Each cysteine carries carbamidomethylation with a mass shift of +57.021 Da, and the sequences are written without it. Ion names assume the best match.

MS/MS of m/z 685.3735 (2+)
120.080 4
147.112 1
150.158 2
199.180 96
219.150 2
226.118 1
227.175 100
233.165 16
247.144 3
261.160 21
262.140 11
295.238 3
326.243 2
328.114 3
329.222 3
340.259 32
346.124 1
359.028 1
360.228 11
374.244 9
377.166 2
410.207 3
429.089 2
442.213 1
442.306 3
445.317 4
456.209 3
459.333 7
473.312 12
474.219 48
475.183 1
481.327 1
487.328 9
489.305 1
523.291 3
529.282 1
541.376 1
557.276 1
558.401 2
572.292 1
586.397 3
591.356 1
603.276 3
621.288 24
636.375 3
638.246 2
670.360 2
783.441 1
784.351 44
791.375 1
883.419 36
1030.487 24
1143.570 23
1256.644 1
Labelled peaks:
  227.175 b2
  199.180 a2
  474.219 y4
  784.351 y6
  883.419 y7
  340.259 b3
  621.288 y5
  1030.487 y8
  1143.570 y9
  261.160 internal LF
  233.165 internal LF-CO
  473.312 internal ILFV
  360.228 internal LFV
  262.140 y2
  374.244 internal ILF
  487.328 b4
  459.333 a4
  120.080 imm. F
  456.209 y4-H2O
  328.114 internal PDD
  586.397 b5
  523.291 internal LFVY
  603.276 y5-H2O
  410.207 internal FVY
  247.144 internal FV
  377.166 y3
  558.401 a5
  219.150 internal FV-CO
  475.183 internal FPDD
  572.292 y9++
  147.112 y1
  442.213 y7++
  557.276 internal FVYF
Leading candidate: IILFVYFPDDK
Conf.: 99%
Alternatives: none
PTMs: none
Formula: C69H100N12O17
Theoretical neutral mass: 1368.7329 Da
Mass error: -0.4 ppm
Bonds covered: 9 of 10
Protein's organism: Equus caballus
Termini: one end was not made by the enzyme

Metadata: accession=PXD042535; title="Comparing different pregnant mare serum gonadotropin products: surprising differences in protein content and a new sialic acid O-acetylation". The origin of the sample is Equus caballus. Conditions of this sample: material: pregnant mare serum gonadotropin product; product: company C. Digestion of the proteins employed trypsin. Measured on Q Exactive.